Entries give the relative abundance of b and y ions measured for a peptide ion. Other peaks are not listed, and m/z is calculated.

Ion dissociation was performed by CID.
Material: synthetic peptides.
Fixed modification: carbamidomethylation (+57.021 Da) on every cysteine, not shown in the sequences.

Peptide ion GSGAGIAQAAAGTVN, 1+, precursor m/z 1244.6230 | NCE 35
* 443.225 (2) b6
* 461.235 (1) y5
* 514.262 (5) b7
* 532.273 (3) y6
* 603.310 (6) y7
* 642.321 (6) b8
* 713.358 (23) b9
* 731.368 (17) y8
* 784.395 (30) b10
* 802.405 (15) y9
* 855.432 (42) b11
* 912.453 (24) b12
* 915.489 (2) y10
* 972.511 (9) y11
* 1013.501 (37) b13
* 1043.548 (3) y12
* 1100.569 (14) y13
* 1112.569 (100) b14

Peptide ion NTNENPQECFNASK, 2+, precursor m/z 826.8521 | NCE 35
* 234.145 (1) y2
* 305.182 (3) y3
* 330.141 (1) b3
* 419.225 (8) y4
* 459.183 (15) b4
* 492.216 (1) y8++
* 540.743 (2) y9++
* 566.293 (9) y5
* 573.226 (19) b5
* 597.764 (2) y10++
* 662.285 (2) y11++
* 670.279 (2) b6
* 719.307 (25) y12++
* 726.324 (27) y6
* 798.338 (5) b7
* 855.367 (16) y7
* 927.380 (9) b8
* 983.425 (3) y8
* 1080.478 (100) y9
* 1087.411 (4) b9
* 1194.521 (48) y10
* 1234.479 (6) b10
* 1323.563 (10) y11
* 1348.522 (4) b11
* 1419.559 (6) b12
* 1437.606 (5) y12
* 1506.591 (2) b13

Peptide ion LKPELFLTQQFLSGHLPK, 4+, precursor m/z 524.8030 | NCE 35
* 179.128 (1) y3++
* 184.448 (1) y5+++
* 213.459 (1) y6+++
* 242.186 (15) b2
* 244.166 (5) y2
* 251.154 (2) y7+++
* 276.169 (2) y5++
* 291.186 (5) b5++
* 300.176 (6) y8+++
* 319.685 (5) y6++
* 339.239 (3) b3
* 357.250 (3) y3
* 364.721 (16) b6++
* 376.227 (3) y7++
* 385.549 (4) y10+++
* 419.231 (30) y11+++
* 421.263 (32) b7++
* 449.761 (12) y8++
* 456.926 (38) y12+++
* 468.282 (14) b4
* 471.787 (9) b8++
* 494.309 (13) y4
* 505.949 (60) y13+++
* 513.790 (38) y9++
* 535.816 (3) b9++
* 543.643 (7) y14+++
* 551.330 (3) y5
* 577.819 (25) y10++
* 581.366 (18) b5
* 586.658 (6) y15+++
* 599.845 (6) b10++
* 618.349 (10) b16+++
* 619.009 (37) y16+++
* 628.343 (100) y11++
* 638.362 (11) y6
* 650.700 (10) b17+++
* 661.707 (7) y17+++
* 673.379 (27) b11++
* 684.885 (80) y12++
* 728.434 (16) b6
* 729.921 (11) b12++
* 751.446 (6) y7
* 758.420 (19) y13++
* 773.437 (2) b13++
* 841.518 (5) b7
* 870.478 (3) b15++
* 879.483 (2) y15++
* 898.515 (2) y8
* 928.009 (2) y16++
* 942.566 (3) b8
* 1026.573 (1) y9
* 1070.625 (1) b9

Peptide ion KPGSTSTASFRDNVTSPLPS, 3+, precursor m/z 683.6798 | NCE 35
* 203.103 (4) y2
* 226.155 (1) b2
* 283.176 (1) b3
* 316.187 (1) y3
* 409.206 (1) b9++
* 413.239 (2) y4
* 471.256 (1) b5
* 500.271 (2) y5
* 543.283 (1) y10++
* 558.288 (1) b6
* 560.791 (1) b11++
* 601.319 (1) y6
* 616.817 (1) y11++
* 618.304 (1) b12++
* 659.336 (1) b7
* 660.333 (1) y12++
* 695.852 (1) y13++
* 700.388 (1) y7
* 724.860 (3) b14++
* 730.373 (1) b8
* 775.384 (6) b15++
* 814.430 (1) y8
* 817.405 (1) b9
* 818.900 (11) b16++
* 840.415 (1) y16++
* 867.426 (1) b17++
* 883.931 (1) y17++
* 912.442 (1) y18++
* 923.968 (100) b18++
* 929.457 (1) y9
* 964.473 (1) b10
* 972.495 (1) b19++
* 1085.559 (1) y10
* 1232.627 (1) y11
* 1235.601 (1) b12